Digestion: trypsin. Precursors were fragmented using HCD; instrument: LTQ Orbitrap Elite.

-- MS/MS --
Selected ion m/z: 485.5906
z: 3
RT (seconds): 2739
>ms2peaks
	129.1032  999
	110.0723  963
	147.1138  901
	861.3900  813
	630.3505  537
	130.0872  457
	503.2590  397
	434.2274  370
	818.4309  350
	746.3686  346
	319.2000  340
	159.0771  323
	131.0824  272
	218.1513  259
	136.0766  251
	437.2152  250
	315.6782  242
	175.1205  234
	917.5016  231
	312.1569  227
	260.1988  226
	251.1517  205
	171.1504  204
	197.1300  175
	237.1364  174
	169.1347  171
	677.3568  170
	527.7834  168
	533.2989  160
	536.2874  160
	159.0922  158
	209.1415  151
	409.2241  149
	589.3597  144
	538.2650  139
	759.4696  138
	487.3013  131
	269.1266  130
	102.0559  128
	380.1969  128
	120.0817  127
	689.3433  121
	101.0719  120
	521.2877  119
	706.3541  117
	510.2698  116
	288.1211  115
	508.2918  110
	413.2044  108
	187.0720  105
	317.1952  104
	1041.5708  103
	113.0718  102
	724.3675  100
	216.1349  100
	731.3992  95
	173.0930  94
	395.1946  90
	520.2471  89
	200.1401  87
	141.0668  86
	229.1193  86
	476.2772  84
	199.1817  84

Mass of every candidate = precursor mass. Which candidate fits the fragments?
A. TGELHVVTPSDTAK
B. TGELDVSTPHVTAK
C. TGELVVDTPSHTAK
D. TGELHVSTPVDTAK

D

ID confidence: confident, 99%
Peaks accounted for:
102.0559	E immonium
110.0723	H immonium
129.1032	y1-H2O+
130.0872	y1-NH3+
131.0824	a2+
141.0668	b2-H2O+
147.1138	y1+
159.0771	b2+
169.1347	PV-CO internal
173.0930	TA internal
187.0720	GE internal
197.1300	PV internal
200.1401	y2-H2O+
209.1415	HV-CO internal
218.1513	y2+
237.1364	HV internal
251.1517	LH internal
288.1211	b3+
312.1569	PVD internal
315.6782	y6++
319.2000	y3+
380.1969	ELH internal
413.2044	TPVD internal
434.2274	y4+
437.2152	GELH internal
510.2698	a5+
527.7834	y10++
533.2989	y5+
538.2650	b5+
630.3505	y6+
677.3568	y13++
706.3541	b7-H2O+
724.3675	b7+
731.3992	y7+
818.4309	y8+
917.5016	y9+